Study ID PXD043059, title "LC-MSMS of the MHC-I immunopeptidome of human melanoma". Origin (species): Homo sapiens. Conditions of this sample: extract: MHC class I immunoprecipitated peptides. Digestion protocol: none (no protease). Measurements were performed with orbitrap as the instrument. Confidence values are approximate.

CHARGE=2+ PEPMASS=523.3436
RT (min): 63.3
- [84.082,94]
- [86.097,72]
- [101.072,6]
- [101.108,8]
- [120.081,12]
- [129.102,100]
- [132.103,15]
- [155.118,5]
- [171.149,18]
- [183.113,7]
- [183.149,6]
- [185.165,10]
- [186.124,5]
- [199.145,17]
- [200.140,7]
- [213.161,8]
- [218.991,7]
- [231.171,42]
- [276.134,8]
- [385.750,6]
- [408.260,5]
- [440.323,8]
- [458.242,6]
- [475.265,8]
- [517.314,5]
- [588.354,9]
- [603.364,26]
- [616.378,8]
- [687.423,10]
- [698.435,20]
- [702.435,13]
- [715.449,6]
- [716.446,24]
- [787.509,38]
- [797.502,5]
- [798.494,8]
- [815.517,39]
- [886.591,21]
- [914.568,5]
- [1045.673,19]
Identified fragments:
132.103 y(1)
231.171 y(2)
200.140 b(2)
475.265 b(4)
603.364 b(5)
716.446 b(6)
815.517 b(7)
408.260 b(7)²⁺
914.568 b(8)
213.161 y(2)-H2O
183.113 b(2)-NH3
458.242 b(4)-NH3
698.435 b(6)-H2O
797.502 b(7)-H2O
798.494 b(7)-NH3
101.108 a(1)
886.591 a(8)
1045.673 precursor
171.149 internal-VV-CO
199.145 internal-VV
276.134 internal-FQ
440.323 internal-KIVV
517.314 internal-FQKI
84.082 immonium K-NH3
86.097 immonium L/I
101.072 immonium Q
120.081 immonium F
Assignment: KAFQKIVVL - 99%
Elemental formula: C51H88N12O11; Calculated monoisotopic mass: 1044.6696 Da; Share of listed intensity explained: 70%; Bonds covered: 6 of 8; Order taken from the database: K1-A2, F3-Q4